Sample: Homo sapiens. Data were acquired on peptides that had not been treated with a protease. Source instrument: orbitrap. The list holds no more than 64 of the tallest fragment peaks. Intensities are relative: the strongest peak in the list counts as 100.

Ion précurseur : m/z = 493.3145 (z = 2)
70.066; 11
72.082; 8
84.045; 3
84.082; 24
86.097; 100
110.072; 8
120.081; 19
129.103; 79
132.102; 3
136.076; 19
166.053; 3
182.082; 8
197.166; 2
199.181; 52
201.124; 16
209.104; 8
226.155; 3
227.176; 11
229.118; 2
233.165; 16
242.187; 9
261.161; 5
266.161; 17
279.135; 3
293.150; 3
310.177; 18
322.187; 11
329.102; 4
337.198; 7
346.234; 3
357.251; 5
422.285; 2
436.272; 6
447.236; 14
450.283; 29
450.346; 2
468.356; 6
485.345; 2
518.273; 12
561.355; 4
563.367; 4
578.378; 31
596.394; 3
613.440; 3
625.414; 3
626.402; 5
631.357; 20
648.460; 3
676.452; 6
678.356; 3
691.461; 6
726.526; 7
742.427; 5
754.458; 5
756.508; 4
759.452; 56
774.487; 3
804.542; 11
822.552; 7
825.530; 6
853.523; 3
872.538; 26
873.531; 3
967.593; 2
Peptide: LLKLAHKY
Confidence: 99%
Mods: none
Mass error: +2.4 ppm
Matched intensity: 62%
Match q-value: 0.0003
Protein: Large ribosomal subunit protein eL8 (RPL7A, P62424)
Organism: Homo sapiens
Residues whose order the peaks leave open: none
Ion assignments:
70.066; 11 unknown
72.082; 8 unknown
84.045; 3 unknown
84.082; 24 Imm-K-NH3
86.097; 100 Imm-L/I
110.072; 8 Imm-H
120.081; 19 unknown
129.103; 79 unknown
132.102; 3 unknown
136.076; 19 Imm-Y
166.053; 3 unknown
182.082; 8 y1+
197.166; 2 unknown
199.181; 52 a2+
201.124; 16 unknown
209.104; 8 AH internal
226.155; 3 unknown
227.176; 11 b2+
229.118; 2 unknown
233.165; 16 unknown
242.187; 9 LK internal
261.161; 5 unknown
266.161; 17 HK internal
279.135; 3 unknown
293.150; 3 y2-NH3+
310.177; 18 y2+
322.187; 11 LAH internal
329.102; 4 unknown
337.198; 7 AHK internal
346.234; 3 unknown
357.251; 5 unknown
422.285; 2 unknown
436.272; 6 unknown
447.236; 14 y3+
450.283; 29 KLAH internal
450.346; 2 b4-H2O+
468.356; 6 b4+
485.345; 2 unknown
518.273; 12 y4+
561.355; 4 unknown
563.367; 4 unknown
578.378; 31 unknown
596.394; 3 unknown
613.440; 3 unknown
625.414; 3 unknown
626.402; 5 unknown
631.357; 20 y5+
648.460; 3 a6+
676.452; 6 b6+
678.356; 3 unknown
691.461; 6 unknown
726.526; 7 unknown
742.427; 5 y6-NH3+
754.458; 5 unknown
756.508; 4 unknown
759.452; 56 y6+
774.487; 3 unknown
804.542; 11 b7+
822.552; 7 unknown
825.530; 6 unknown
853.523; 3 unknown
872.538; 26 y7+
873.531; 3 unknown
967.593; 2 unknown